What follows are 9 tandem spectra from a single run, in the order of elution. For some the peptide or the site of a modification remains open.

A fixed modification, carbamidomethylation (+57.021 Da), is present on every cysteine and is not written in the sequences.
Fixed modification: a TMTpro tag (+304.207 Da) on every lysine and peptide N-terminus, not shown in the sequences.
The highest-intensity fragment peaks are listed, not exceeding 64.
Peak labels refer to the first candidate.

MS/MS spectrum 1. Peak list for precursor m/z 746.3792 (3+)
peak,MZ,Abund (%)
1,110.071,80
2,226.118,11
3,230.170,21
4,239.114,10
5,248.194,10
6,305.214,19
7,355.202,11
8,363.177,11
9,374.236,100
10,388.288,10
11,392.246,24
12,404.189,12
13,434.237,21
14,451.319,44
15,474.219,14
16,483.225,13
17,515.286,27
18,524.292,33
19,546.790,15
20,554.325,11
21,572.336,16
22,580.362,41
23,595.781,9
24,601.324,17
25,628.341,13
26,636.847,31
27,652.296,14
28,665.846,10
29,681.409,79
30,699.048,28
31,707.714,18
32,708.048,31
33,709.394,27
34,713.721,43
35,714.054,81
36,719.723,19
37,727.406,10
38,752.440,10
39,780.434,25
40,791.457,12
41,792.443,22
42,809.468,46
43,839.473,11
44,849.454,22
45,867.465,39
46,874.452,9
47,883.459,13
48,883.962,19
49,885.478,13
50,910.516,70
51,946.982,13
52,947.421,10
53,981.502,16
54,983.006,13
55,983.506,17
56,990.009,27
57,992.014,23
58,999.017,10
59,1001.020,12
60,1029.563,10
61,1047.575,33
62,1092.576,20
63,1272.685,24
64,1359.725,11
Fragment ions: p-H3PO4^3 13C at 714.054 | Imm-H at 110.071 | y3 at 681.409 | y5 at 910.516 | y4 at 809.468 | y1 at 451.319 | p-H3PO4^3 at 713.721 | y2 at 580.362 | b6-H3PO4 at 867.465 | y6^2 at 524.292 | y6 at 1047.575 | y8^2 at 636.847 | b4-H3PO4 at 709.394 | y6-H2O^2 at 515.286 | b5-H3PO4 at 780.434 | y8 at 1272.685 | y4-NH3 at 792.443 | b6-H3PO4^2 at 434.237 | b8-H3PO4 at 1092.576 | tag ion at 305.214 | y13^2 13C at 883.962 | b3-H3PO4 at 572.336 | b8-H3PO4^2 at 546.790 | b6-H2O^2 at 474.219 | b3-H2O at 652.296 | b6^2 at 483.225 | y13^2 at 883.459 | b4^2 at 404.189 | y4-H2O at 791.457 | internal-PQH at 363.177 | internal-PQ at 226.118 | b4-H3PO4^2 at 355.202 | y9 at 1359.725 | b6-H2O at 947.421 | y6-H2O at 1029.563 | internal-TH at 239.114 | b10-H3PO4^2 at 665.846 | b8^2 at 595.781 | y13-H2O^2 at 874.452
Peptide candidates:
* S(ph)PTHASPQHTQTEK	0.90
* SPT(ph)HASPQHTQTEK	0.10
The doubt is over which residue is modified.

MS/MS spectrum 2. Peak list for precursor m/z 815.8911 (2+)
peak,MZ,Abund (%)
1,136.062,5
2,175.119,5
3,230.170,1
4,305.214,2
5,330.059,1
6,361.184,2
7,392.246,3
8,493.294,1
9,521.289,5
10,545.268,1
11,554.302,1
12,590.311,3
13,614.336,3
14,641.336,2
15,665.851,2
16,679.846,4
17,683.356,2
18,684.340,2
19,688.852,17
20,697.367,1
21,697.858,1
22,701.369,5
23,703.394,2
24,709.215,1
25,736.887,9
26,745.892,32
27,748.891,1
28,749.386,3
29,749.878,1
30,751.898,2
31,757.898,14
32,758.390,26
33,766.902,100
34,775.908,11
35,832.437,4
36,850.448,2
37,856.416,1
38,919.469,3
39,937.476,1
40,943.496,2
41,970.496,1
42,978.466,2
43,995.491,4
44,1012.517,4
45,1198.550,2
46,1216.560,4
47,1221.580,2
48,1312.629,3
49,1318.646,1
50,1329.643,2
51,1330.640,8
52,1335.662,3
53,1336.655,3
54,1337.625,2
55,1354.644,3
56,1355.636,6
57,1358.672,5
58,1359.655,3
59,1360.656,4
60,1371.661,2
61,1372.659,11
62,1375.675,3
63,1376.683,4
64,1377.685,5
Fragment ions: p-H3PO4^2 at 766.902 | b2 at 521.289 | y1 at 175.119 | y6 at 701.369 | y9-H3PO4 at 1012.517 | b5-H3PO4 at 832.437 | b10-H3PO4^2 at 679.846 | b3-H3PO4 at 590.311 | b6-H3PO4 at 919.469 | y5 at 614.336 | b1 at 392.246 | y3 at 361.184 | tag ion at 305.214 | y6-H2O at 683.356 | b4-H3PO4 at 703.394 | y8 at 943.496 | y6-NH3 at 684.340 | a2 at 493.294
Peptide candidates:
* SES(ph)LESPRGER	0.98

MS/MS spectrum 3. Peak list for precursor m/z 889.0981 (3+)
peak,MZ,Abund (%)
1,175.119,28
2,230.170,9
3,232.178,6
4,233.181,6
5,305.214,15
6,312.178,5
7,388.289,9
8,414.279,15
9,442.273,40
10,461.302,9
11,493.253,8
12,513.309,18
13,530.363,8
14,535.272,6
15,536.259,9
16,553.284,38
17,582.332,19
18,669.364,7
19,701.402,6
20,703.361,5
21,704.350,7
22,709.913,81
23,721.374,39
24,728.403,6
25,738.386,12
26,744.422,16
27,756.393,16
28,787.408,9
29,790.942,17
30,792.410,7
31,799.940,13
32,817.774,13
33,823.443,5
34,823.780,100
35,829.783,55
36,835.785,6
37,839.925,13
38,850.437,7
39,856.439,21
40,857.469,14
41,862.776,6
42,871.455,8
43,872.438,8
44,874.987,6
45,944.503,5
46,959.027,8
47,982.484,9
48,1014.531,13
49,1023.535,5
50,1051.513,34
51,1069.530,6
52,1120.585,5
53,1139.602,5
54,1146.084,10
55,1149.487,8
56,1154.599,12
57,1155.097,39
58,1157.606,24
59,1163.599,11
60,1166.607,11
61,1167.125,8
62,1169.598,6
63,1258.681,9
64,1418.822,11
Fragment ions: y11^2 at 709.913 | b1 at 442.273 | y7 at 721.374 | y5 at 553.284 | y1 at 175.119 | p-H3PO4^3 at 856.439 | b3-H3PO4 at 582.332 | b2 at 513.309 | y12-H3PO4^2 at 744.422 | b5-H3PO4 at 756.393 | a1 at 414.279 | tag ion at 305.214 | y14-H3PO4^2 at 857.469 | b10-H3PO4^2 at 839.925 | y11 at 1418.822 | b7-H3PO4 at 982.484 | y5-NH3 at 536.259 | y9-NH3 at 872.438 | b8-H3PO4 at 1149.487 | internal-PK at 530.363 | y9-H2O at 871.455 | y8 at 792.410 | b4-H3PO4 at 669.364 | y7-NH3 at 704.350 | y5-H2O at 535.272 | y11-NH3^2 at 701.402 | y16-H3PO4^2 at 944.503 | y2 at 312.178 | y7-H2O at 703.361
Peptide candidates:
* HAS(ph)SSPES(ph)PKPAPAPGSHR	0.55
* HASSS(ph)PES(ph)PKPAPAPGSHR	0.35
* HASS(ph)SPES(ph)PKPAPAPGSHR	0.05
The doubt is over which residue is modified.

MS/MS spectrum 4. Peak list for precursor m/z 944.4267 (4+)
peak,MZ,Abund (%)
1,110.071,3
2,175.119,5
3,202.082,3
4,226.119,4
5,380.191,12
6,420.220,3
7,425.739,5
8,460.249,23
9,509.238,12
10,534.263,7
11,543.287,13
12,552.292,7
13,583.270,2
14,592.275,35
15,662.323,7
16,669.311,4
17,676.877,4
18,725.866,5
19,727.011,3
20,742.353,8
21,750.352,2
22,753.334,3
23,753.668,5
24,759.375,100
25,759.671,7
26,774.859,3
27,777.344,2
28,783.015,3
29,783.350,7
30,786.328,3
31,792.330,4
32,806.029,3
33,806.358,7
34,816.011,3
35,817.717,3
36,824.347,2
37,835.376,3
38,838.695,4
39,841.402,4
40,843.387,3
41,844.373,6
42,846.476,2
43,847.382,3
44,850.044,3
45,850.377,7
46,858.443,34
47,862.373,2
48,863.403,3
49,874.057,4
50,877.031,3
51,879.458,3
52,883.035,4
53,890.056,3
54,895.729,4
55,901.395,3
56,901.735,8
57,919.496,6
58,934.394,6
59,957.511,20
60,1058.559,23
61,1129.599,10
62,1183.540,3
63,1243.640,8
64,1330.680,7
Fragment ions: y7 at 759.375 | b8-H3PO4^2 at 592.275 | y8 at 858.443 | y10 at 1058.559 | b6-H3PO4^2 at 460.249 | y9 at 957.511 | b6^2 at 509.238 | y7^2 at 380.191 | y11 at 1129.599 | y12 at 1243.640 | y7-NH3 at 742.353 | y13 at 1330.680 | y5 at 534.263 | y6 at 662.323 | b6-H3PO4 at 919.496 | b14-NH3^2 at 934.394 | y1 at 175.119 | b5^2 at 425.739 | b10-H3PO4^2 at 669.311 | internal-PQ at 226.119 | b8-H3PO4 at 1183.540 | b13-H3PO4^2 at 843.387 | Imm-H at 110.071 | b12-H3PO4^2 at 774.859 | internal-SN at 202.082 | y4 at 420.220
Peptide candidates:
* SSSQRS(ph)PS(ph)PGPNHTSNSSNASNATVVPQNSSAR	0.95

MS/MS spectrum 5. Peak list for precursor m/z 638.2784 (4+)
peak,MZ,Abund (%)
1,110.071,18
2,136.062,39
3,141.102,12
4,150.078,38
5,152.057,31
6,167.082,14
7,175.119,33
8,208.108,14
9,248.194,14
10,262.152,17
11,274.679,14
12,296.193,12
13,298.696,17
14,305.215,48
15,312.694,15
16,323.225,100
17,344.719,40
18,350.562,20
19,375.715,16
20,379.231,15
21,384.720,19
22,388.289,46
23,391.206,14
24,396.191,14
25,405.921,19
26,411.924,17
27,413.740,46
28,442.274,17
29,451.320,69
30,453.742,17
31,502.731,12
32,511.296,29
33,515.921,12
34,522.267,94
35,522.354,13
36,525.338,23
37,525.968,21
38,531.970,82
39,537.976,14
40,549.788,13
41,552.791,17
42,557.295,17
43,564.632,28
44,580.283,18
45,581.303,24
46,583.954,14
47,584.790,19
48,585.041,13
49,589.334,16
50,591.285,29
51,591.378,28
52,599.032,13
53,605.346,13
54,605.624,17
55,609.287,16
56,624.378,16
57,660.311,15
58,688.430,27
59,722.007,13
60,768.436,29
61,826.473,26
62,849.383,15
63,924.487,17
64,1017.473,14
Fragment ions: none made
Peptide candidates: not identified

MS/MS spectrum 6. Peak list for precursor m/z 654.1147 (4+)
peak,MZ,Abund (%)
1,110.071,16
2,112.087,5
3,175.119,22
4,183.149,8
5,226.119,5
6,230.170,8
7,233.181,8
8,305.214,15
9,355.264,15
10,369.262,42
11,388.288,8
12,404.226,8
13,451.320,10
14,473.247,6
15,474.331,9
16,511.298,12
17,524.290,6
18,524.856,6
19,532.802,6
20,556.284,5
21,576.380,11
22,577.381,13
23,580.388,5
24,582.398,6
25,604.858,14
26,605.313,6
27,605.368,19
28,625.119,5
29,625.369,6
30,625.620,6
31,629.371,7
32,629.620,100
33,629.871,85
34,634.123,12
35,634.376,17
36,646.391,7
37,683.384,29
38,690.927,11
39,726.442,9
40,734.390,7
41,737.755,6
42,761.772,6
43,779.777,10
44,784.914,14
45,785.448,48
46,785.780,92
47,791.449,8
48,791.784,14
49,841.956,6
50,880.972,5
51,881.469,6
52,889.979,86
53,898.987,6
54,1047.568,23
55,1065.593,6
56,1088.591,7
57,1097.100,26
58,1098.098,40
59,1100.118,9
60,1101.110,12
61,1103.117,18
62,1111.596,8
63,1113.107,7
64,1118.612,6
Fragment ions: p-H3PO4^4 at 629.620 | y17-H3PO4^2 at 889.979 | p-H3PO4^4 13C at 629.871 | b1^2 at 369.262 | y6-H3PO4 at 683.384 | b15-NH3^2 at 1097.100 | y1 at 175.119 | tag ion at 305.214 | y15-H3PO4^2 at 784.914 | b8^2 at 690.927 | b9^2 at 726.442 | b3^2 at 474.331 | y3 at 404.226 | y14-H3PO4^2 at 734.390 | b7-H2O^2 at 646.391 | y9-H3PO4^2 at 532.802 | b4^2 at 524.856 | y4-H3PO4 at 473.247 | Imm-R-NH3 at 112.087
Peptide candidates:
* KPLTSSSAAPQRPIS(ph)TQR	0.95

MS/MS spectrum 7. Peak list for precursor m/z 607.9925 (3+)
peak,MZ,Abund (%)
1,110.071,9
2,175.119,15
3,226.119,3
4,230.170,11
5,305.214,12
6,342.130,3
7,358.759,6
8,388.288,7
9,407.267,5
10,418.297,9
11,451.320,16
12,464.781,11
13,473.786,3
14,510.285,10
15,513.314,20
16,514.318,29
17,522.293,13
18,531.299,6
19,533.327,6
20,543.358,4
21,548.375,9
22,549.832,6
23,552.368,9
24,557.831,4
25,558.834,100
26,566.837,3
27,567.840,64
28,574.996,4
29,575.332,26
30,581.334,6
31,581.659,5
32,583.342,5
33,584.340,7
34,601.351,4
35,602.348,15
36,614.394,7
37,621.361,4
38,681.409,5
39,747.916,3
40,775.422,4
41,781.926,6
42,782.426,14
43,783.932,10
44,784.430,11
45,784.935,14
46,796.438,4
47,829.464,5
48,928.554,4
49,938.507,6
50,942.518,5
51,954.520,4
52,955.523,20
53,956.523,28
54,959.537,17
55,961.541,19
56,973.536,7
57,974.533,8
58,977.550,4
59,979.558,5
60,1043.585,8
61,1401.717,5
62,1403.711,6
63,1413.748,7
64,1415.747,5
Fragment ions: p-H3PO4^3 at 575.332 | y1 at 451.320 | b7-H3PO4^2 at 522.293 | tag ion at 305.214 | b6-H3PO4^2 at 464.781 | y2 at 552.368 | b7-H3PO4 at 1043.585 | b3-NH3 at 614.394 | b5-H3PO4^2 at 407.267 | y3 at 681.409 | b2-NH3 at 543.358 | y4 at 796.438 | b6-H3PO4 at 928.554
Peptide candidates:
* RVALS(ph)DDETK	0.99

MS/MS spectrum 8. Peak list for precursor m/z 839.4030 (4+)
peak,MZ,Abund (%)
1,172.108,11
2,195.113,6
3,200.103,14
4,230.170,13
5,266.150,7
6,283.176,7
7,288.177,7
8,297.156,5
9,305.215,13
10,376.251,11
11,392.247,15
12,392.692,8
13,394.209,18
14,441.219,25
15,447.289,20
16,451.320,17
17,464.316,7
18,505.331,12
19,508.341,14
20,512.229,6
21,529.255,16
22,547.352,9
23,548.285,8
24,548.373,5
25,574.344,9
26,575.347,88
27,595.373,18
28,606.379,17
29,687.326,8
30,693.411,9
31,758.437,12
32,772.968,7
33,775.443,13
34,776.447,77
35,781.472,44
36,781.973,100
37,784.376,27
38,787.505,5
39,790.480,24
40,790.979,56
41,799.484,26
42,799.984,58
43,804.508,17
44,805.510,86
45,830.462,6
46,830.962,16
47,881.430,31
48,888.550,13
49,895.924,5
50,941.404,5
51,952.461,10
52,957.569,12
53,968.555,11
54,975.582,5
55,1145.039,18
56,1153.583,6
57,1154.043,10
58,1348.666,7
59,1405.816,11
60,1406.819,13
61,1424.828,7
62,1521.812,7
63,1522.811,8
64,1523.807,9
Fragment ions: b3 at 575.347 | y8 at 881.430 | y7 at 784.376 | y8^2 at 441.219 | b2 at 447.289 | internal-AQPP at 394.209 | y21-H3PO4^2 at 1145.039 | y4 at 529.255 | tag ion at 305.215 | b1 at 376.251 | b7 at 968.555 | y9 at 952.461 | a3 at 547.352 | y6 at 687.326 | y7^2 at 392.692 | y13 at 1348.666 | internal-PPA at 266.150 | y4-NH3 at 512.229 | y17-H3PO4^2 at 895.924 | internal-AQP at 297.156
Peptide candidates:
* AAQPPAQPCQLCGRS(ph)PLGEAPPGTPPCR	0.90

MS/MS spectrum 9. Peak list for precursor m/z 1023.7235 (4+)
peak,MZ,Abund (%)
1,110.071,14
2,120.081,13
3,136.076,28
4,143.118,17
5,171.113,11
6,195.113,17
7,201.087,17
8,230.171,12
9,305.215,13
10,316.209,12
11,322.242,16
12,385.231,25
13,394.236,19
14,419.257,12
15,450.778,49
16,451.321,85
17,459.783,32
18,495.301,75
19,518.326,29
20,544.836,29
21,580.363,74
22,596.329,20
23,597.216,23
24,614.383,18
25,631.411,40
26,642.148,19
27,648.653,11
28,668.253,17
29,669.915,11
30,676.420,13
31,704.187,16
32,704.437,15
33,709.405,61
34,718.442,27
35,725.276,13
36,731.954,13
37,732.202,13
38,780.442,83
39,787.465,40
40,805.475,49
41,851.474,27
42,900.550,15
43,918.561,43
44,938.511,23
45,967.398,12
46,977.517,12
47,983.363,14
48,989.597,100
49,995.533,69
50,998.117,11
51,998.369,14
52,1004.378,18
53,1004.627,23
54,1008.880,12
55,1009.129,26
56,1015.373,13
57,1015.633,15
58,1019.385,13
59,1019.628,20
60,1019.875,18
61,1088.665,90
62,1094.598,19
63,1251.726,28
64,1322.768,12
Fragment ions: b7 at 989.597 | b8 at 1088.665 | y1 at 451.321 | y4 at 780.442 | y2 at 580.363 | y7 at 995.533 | y3 at 709.405 | b5 at 805.475 | b6 at 918.561 | b3 at 631.411 | b5-H2O at 787.465 | b2 at 518.326 | Imm-Y at 136.076 | b9 at 1251.726 | y5 at 851.474 | b4 at 718.442 | y6 at 938.511 | y8 at 1094.598 | b3-NH3 at 614.383 | internal-AE at 201.087 | internal-AV-CO at 143.118 | b6-H2O at 900.550 | tag ion at 305.215 | y7-H2O at 977.517 | b10 at 1322.768 | b1 at 419.257 | internal-AV at 171.113
Peptide candidates:
* NVLSSLAVYAEDS(ph)EPES(ph)DGEAGIEAVGSAAEEK	0.98

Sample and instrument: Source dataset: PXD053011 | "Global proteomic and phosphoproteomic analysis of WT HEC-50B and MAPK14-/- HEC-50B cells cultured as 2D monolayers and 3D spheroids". Species of origin: Homo sapiens. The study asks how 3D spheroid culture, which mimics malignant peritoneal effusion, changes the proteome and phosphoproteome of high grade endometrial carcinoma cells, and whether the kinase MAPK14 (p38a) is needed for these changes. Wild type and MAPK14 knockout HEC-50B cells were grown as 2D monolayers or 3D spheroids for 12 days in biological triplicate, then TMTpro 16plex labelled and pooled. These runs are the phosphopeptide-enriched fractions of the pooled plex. Conditions of this sample: strain: HEC-50B; material: cells; time: 12 days culture; extract: phosphopeptides (Fe-NTA enrichment); mixed conditions: wild type and MAPK14 knockout, 2D monolayer and 3D spheroid; fraction: 2. Enzymatic digestion was performed using trypsin. Instrument: Orbitrap Exploris 480; fragmentation: HCD.